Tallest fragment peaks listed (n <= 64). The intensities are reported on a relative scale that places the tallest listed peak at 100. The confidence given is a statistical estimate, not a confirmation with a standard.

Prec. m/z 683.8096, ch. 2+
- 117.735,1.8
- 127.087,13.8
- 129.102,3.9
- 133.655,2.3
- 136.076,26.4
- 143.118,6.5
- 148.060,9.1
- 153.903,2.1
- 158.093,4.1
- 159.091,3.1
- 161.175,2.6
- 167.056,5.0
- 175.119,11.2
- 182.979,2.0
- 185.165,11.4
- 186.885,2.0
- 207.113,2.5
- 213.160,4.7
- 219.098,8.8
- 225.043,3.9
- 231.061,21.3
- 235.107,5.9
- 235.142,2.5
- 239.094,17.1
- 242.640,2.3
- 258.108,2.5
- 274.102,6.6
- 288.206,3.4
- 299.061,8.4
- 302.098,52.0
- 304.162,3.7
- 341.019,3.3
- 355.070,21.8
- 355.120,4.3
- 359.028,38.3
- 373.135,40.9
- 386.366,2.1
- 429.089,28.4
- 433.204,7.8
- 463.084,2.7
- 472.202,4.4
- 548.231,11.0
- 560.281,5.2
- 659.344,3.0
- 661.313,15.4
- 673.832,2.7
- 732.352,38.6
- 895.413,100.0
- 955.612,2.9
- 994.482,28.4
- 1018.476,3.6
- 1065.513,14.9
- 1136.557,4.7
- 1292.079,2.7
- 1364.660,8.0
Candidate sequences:
1. DDAAVYALDEER, 50%
2. DDAAVYAIDEER, 50%
Observed mass: 1365.605 Da
Peak assignments (first sequence): 895.41 is y7, 302.10 is b3, 373.14 is b4, 732.35 is y6, 994.48 is y8, 136.08 is immonium Y, 231.06 is b2, 661.31 is y5, 1065.51 is y9, 175.12 is y1, 548.23 is y4, 433.20 is y3, 274.10 is a3, 235.11 is internal YA, 1136.56 is y10, 472.20 is b5, 355.12 is b4-H2O, 158.09 is y1-NH3, 304.16 is y2, 258.11 is internal DAA, 207.11 is internal YA-CO

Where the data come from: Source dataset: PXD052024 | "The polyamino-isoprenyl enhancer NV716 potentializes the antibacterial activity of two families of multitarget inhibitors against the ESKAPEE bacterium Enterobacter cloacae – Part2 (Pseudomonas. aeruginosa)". The sample analysed here came from Pseudomonas aeruginosa BWHPSA046. Recorded for this sample: strain: PAO1; material: total cell lysate; extract: streptavidin enrichment of desthiobiotin-clicked proteins. Cleaved with trypsin. MS used: Q Exactive Plus. Note that fragments of known charge are reported as if singly charged.